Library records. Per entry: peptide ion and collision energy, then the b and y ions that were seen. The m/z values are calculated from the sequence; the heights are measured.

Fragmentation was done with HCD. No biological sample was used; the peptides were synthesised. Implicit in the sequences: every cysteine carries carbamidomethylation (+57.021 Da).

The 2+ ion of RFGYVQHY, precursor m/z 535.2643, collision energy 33
182.081=170 y1
312.169=30 b5(2+)
319.140=390 y2
361.198=20 b3
444.727=130 b7(2+)
447.199=10 y3
524.262=210 b4
623.330=340 b5
751.389=1000 b6
888.448=40 b7

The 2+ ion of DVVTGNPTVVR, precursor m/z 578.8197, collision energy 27
175.119=40 y1
215.103=720 b2
274.187=60 y2
286.182=30 y5(2+)
314.171=240 b3
343.203=10 y6(2+)
373.256=20 y3
415.219=110 b4
422.238=50 y8(2+)
471.772=170 y9(2+)
474.303=20 y4
571.356=540 y5
586.283=20 b6
685.399=160 y6
742.421=600 y7
843.468=1000 y8
942.537=360 y9

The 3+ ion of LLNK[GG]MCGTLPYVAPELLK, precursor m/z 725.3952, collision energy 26
147.113=20 y1
227.175=90 b2
341.218=30 b3
373.281=10 y3
515.303=1000 y9(2+)
516.752=60 b8(2+)
571.845=80 y10(2+)
573.294=50 b9(2+)
583.356=30 b4
599.376=180 y5
621.820=10 b10(2+)
670.413=230 y6
703.352=20 b11(2+)
714.397=60 b5
730.895=10 y13(2+)
769.482=300 y7
874.427=40 b6
917.484=10 y15(2+)
931.449=20 b7
932.545=160 y8
974.505=70 y16(2+)
1029.598=940 y9
1032.496=150 b8
1142.682=20 y10
1145.581=300 b9

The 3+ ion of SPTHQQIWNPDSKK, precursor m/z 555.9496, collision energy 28
147.113=211 y1
185.092=53 b2
287.663=211 y5(2+)
340.162=263 b6(2+)
344.685=105 y6(2+)
362.240=105 y3
396.704=211 b7(2+)
437.725=105 y7(2+)
477.267=53 y4
489.743=211 b8(2+)
551.257=105 b5
574.320=1000 y5
679.316=474 b6
688.362=579 y6
690.855=105 y11(2+)
741.378=211 y12(2+)
792.400=631 b7
874.442=421 y7
978.479=105 b8
987.526=53 y8
1092.522=105 b9